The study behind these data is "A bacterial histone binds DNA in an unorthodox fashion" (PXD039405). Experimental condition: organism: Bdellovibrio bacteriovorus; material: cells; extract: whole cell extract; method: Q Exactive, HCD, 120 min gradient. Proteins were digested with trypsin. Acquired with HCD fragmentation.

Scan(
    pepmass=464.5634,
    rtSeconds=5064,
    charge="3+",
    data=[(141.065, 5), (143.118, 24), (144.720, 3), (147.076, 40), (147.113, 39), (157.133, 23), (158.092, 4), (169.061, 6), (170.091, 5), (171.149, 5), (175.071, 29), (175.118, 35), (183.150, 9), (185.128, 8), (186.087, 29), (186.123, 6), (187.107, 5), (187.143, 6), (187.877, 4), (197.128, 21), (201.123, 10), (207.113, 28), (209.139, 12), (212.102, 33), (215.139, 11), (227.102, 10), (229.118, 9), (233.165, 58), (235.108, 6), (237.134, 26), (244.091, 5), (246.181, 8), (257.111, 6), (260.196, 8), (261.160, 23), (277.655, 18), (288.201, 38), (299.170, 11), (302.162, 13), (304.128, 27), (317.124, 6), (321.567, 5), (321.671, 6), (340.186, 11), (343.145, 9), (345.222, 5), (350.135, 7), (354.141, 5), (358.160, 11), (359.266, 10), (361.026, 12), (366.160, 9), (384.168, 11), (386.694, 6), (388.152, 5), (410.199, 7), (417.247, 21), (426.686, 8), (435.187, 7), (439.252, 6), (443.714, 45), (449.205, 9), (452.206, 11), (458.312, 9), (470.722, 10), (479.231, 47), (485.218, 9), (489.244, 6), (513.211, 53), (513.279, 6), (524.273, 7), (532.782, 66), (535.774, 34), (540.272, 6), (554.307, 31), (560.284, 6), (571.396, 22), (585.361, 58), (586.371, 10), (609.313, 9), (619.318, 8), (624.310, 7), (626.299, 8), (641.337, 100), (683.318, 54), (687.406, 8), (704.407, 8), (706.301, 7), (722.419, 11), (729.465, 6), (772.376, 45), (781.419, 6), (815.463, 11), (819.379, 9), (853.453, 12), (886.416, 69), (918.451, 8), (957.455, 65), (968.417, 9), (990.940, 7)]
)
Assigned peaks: {"y(1)+": 175.118, "y(2)+": 288.201, "y(3)+": 417.247, "y(4)+": 554.307, "y(4)++": 277.655, "y(5)+": 641.337, "y(6)+": 772.376, "y(6)++": 386.694, "y(7)+": 886.416, "y(7)++": 443.714, "y(8)+": 957.455, "y(8)++": 479.231, "y(9)++": 535.774, "y(10)++": 609.313, "b(2)+": 175.071, "y(1)-NH3+": 158.092, "y(5)-NH3+": 624.310, "y(8)-NH3++": 470.722, "b(3)-H2O+": 304.128, "a(2)+": 147.076, "int LAN": 299.170, "int ANM": 317.124, "int SHE": 354.141}
Shortlist:
  SSFLANMSHEIR	firm
PTMs: none | Molecular formula: C59H94N18O19S | Calculated mass: 1390.6663 Da | Explained intensity: 40% | Cleavages seen: 10 of 11 | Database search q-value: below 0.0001 | Residues whose order the peaks leave open: none
Looks chimeric with: LDELIVAR, charge 2, m/z 464.77; its peaks: b(2)+ 229.118, y(3)+ 345.222, b(3)+ 358.160, y(4)+ 458.312, y(7)+ 815.463